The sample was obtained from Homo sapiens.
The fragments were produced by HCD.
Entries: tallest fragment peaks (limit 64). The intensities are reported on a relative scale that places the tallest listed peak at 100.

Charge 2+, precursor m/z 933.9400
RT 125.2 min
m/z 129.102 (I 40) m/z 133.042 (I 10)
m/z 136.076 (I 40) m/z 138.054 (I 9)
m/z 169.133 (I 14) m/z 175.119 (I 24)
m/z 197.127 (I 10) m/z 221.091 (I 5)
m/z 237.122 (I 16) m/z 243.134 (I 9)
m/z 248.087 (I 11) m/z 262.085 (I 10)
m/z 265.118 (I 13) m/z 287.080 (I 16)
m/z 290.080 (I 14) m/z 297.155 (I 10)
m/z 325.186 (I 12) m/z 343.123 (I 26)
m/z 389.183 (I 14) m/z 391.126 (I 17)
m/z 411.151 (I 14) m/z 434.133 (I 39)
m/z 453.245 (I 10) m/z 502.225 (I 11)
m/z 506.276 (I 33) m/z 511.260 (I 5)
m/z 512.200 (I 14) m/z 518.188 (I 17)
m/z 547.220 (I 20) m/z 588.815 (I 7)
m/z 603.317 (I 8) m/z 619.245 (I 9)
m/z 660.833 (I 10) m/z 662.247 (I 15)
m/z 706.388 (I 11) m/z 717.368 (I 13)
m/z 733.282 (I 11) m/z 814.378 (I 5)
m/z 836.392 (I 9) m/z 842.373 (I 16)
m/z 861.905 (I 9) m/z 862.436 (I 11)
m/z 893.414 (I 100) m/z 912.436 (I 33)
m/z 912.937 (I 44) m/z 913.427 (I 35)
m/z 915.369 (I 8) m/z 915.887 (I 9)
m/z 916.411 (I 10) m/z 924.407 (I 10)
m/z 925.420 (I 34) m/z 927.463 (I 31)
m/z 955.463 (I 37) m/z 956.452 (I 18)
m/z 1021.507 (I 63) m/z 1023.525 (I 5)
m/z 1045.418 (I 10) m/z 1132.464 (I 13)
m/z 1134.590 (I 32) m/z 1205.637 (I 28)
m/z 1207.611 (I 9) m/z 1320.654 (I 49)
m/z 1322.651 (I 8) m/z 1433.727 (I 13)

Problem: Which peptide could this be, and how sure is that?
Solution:
* [Carbamyl]-TC[Carbamidomethyl]EIDALKGTNDSLMR | 99%

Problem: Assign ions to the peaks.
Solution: [(133.042, "imm(C(cam))"), (175.119, "y1"), (243.134, "int EI"), (262.085, "int C[Carbamidomethyl]E-CO"), (287.080, "b2-H2O"), (290.080, "int C[Carbamidomethyl]E"), (434.133, "b3"), (506.276, "y4"), (511.260, "y9^2"), (518.188, "int C[Carbamidomethyl]EID"), (547.220, "b4"), (603.317, "y11^2"), (660.833, "y12^2"), (662.247, "b5"), (717.368, "y13^2"), (733.282, "b6"), (836.392, "y7"), (861.905, "y15^2"), (893.414, "y8"), (925.420, "p-NH3^2"), (956.452, "b8-H2O"), (1021.507, "y9"), (1134.590, "y10"), (1205.637, "y11"), (1320.654, "y12"), (1433.727, "y13")]

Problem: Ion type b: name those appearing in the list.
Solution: b3, b4, b5 and b6.

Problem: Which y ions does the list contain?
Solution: y1, y4, y7, y8, y9, y10, y11, y12, y13 and y15.